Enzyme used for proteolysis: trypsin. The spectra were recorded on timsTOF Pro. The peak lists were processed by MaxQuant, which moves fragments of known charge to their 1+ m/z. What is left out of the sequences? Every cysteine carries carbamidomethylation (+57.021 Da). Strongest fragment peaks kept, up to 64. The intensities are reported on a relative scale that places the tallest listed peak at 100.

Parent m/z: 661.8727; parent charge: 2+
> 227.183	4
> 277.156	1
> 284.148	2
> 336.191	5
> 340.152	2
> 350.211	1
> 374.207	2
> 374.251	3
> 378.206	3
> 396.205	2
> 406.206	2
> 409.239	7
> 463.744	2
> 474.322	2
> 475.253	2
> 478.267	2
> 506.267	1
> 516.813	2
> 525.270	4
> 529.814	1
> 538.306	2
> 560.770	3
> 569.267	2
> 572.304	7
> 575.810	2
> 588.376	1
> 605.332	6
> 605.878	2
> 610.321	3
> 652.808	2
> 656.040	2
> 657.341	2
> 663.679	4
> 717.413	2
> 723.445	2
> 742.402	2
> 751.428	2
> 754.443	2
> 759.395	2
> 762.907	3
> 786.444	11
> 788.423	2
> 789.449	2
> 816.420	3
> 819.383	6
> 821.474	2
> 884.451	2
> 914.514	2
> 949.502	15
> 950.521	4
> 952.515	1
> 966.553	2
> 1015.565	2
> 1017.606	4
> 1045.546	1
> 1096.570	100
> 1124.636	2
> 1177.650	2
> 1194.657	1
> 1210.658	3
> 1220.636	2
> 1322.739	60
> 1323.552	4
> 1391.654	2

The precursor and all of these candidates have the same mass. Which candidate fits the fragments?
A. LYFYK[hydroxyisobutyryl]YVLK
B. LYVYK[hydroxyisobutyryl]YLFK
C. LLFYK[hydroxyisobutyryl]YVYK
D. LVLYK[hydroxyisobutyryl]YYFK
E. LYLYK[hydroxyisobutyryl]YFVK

Chosen: C (LLFYK[hydroxyisobutyryl]YVYK). Matches (b and y ions) = 2 for A, 2 for B, 10 for C, 1 for D and 2 for E.

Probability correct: 90%
Marked peaks: b3+ (374.25), y3+ (409.24), y6++ (475.25), internal-FYK[hydroxyisobutyryl] (525.27), y4+ (572.30), y8++ (605.33), a5+ (723.45), b5+ (751.43), y5+ (786.44), b6+ (914.51), y6+ (949.50), y7+ (1096.57), precursor+ (1322.74)